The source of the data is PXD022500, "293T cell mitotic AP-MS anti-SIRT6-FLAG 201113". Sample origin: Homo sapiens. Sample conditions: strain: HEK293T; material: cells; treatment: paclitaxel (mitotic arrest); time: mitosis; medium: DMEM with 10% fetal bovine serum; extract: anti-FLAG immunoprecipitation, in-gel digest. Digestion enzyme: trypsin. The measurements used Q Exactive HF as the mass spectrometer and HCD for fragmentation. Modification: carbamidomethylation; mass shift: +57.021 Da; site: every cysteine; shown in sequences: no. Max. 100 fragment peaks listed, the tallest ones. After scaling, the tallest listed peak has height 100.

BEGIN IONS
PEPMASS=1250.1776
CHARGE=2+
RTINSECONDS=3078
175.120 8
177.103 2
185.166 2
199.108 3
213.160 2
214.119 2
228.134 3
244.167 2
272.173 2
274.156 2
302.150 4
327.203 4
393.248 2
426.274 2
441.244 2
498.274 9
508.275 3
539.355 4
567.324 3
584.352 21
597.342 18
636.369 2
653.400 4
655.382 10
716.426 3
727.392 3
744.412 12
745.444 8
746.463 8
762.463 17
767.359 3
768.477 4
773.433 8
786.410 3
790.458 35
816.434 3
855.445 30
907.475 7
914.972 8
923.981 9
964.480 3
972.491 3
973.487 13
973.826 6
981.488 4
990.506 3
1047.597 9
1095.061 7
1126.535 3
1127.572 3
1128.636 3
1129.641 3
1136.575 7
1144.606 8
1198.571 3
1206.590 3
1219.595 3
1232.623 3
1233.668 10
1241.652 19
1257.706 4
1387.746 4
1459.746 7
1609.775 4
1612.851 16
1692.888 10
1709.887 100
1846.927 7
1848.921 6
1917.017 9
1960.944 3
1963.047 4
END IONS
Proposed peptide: VLVNLNHPPEEENVFLAPQLAR
Match confidence: almost certain, 98%
Alternatives: none close
Elemental formula: C113H179N31O33
Precursor mass error: +5.0 ppm
Matched intensity: 61%
Backbone bonds with an ion: 12 of 21
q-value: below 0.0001
Protein match: Helicase ARIP4 (RAD54L2, Q9Y4B4)
Residues: 248-269
Organism: Homo sapiens
Measured neutral mass: 2498.341 Da
Order not shown by the fragments: V1-L2, V3-N4, P9-E11, N13-F15, P18-A21
Peak identities: {"175.120": "y1+", "185.166": "a2+", "213.160": "b2+", "214.119": "internal VN", "228.134": "internal NL", "327.203": "internal LVN", "426.274": "b4+", "441.244": "internal VNLN", "539.355": "b5+", "567.324": "y5-NH3+", "584.352": "y5+", "636.369": "b6-NH3+", "653.400": "b6+", "655.382": "y6+", "762.463": "a7+", "768.477": "y7+", "773.433": "b7-NH3+", "790.458": "b7+", "855.445": "y15++", "914.972": "y16-H2O++", "923.981": "y16++", "972.491": "y17-NH3++", "1128.636": "y10+", "1129.641": "y10+ isotope", "1241.652": "precursor-NH3++", "1257.706": "y11+", "1612.851": "y14+", "1692.888": "y15-NH3+", "1709.887": "y15+", "1846.927": "y16+"}